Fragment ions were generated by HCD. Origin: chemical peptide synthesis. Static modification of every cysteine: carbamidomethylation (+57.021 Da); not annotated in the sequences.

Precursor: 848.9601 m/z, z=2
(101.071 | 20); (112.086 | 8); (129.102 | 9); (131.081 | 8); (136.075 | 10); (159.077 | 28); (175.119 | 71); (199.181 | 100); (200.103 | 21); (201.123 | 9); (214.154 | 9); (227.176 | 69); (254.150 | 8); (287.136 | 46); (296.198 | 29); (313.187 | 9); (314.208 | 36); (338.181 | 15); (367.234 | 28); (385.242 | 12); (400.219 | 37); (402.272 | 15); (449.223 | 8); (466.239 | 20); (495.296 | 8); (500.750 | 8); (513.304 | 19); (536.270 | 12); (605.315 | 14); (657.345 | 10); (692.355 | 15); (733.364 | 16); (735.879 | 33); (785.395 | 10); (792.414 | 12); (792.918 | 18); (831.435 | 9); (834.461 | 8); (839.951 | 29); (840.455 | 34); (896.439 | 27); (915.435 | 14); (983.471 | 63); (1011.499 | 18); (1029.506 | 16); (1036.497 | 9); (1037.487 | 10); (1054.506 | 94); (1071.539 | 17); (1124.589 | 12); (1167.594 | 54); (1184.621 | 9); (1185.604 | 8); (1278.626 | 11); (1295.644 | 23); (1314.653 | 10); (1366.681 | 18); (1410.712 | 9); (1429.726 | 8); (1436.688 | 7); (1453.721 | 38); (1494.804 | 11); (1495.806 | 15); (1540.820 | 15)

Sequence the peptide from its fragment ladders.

The neutral mass is 1695.906 Da for the 2+ precursor at m/z 848.9601.

From a start of water plus a proton (19.018), the y ions read from the C-terminal end:
y1 175.119: +156.101 = R
y2 338.181: +163.062 = Y
y3 466.239: +128.058 = Q
y? 1071.539: +605.300 = a stretch that the mass alone does not identify
y? 1184.621: +113.082 = L/I
MH+ - last y ion: 512.29 = a stretch that the mass alone does not identify

b ladder as read from the N-terminus, with a proton (1.007) as the base:
b2 227.176: +226.169 = maybe L/I + L/I
b3 314.208: +87.032 = S
b4 385.242: +71.034 = A
b5 513.304: +128.062 = Q

These singly charged ions give only part of the sequence: <226.169>SAQL<605.300>QYR. Leu and Ile weigh the same, so both are written L.

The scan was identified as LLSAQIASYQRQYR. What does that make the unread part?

226.169 Da is LL, whose residues add up to 226.168.
605.300 Da is ASYQR, whose residues add up to 605.292.
Whole peptide: calculated 1695.906 Da, measured 1695.906.

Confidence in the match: very high, 99%
Annotation: 199.18 a2 | 1054.51 y8-NH3 | 175.12 y1 | 227.18 b2 | 983.47 y7-NH3 | 1167.59 y9-NH3 | 287.14 int. SAQ | 1453.72 y12-NH3 | 400.22 int. LSAQ | 314.21 b3 | 840.46 precursor-NH3 2+ | 735.88 y12 2+ | 296.20 b3-H2O | 839.95 precursor-H2O 2+ | 159.08 int. SA | 367.23 b4-H2O | 896.44 y6-NH3 | 1295.64 y10-NH3 | 200.10 int. AQ | 101.07 immonium Q | 466.24 y3 | 513.30 b5 | 792.92 y13 2+ isotope | 1366.68 y11-NH3 | 1071.54 y8 | 733.36 y5-NH3 | 338.18 y2 | 692.36 y11 2+ | 605.32 y4-NH3 | 385.24 b4 | 792.41 y13 2+ | 536.27 y8 2+ | 136.08 immonium Y | 313.19 int. AQI | 1184.62 y9 | 201.12 int. LS | 495.30 b5-H2O | 449.22 y3-NH3 | 131.08 int. SA-CO | 112.09 immonium R-NH3 | 500.75 y7 2+